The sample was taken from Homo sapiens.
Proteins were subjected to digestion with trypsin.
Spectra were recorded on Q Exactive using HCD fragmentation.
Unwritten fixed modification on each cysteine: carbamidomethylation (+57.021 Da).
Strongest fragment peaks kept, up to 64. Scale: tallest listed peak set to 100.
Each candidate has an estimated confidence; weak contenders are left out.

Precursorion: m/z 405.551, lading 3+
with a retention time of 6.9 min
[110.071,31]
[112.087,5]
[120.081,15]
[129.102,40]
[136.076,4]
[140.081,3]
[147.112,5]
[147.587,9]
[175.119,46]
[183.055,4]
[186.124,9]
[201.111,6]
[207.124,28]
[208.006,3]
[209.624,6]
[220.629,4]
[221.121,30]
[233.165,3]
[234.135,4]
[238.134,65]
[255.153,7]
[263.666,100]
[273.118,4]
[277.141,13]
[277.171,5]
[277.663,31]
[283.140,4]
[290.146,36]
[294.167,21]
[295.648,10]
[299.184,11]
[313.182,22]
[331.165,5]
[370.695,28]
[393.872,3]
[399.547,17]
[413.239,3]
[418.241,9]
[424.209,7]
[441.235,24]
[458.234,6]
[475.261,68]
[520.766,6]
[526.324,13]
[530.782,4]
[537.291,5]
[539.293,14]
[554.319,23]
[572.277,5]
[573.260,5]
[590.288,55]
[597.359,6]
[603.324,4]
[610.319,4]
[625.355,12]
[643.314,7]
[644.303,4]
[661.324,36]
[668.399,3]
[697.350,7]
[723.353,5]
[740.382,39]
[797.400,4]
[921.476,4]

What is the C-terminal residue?
Arginine (R)

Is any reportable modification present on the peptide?
No, none.

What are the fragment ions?
y1 (175.12), y2 (290.15), y3 (418.24), y3++ (209.62), y4 (475.26), y4++ (238.13), y5 (590.29), y5++ (295.65), y6 (661.32), y6++ (331.17), y8 (921.48), y9++ (539.29), b2 (294.17), b2++ (147.59), b3 (441.24), b3++ (221.12), b4 (554.32), b4++ (277.66), b5 (625.36), b5++ (313.18), b6 (740.38), b6++ (370.70), b7 (797.40), b9++ (520.77), y2-NH3 (273.12), y3-NH3++ (201.11), y4-NH3 (458.23), y5-H2O (572.28), y5-NH3 (573.26), y6-H2O (643.31), y6-NH3 (644.30), y9-NH3++ (530.78), b2-NH3 (277.14), b3-NH3 (424.21), b4-NH3 (537.29), b6-NH3 (723.35), a3 (413.24), a4 (526.32), a5 (597.36), p-H2O+++ (399.55), int. GK (186.12), Imm-H (110.07), Imm-R-NH3 (112.09), Imm-F (120.08)

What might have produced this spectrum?
  HRFIADGKDR (confident, 99%)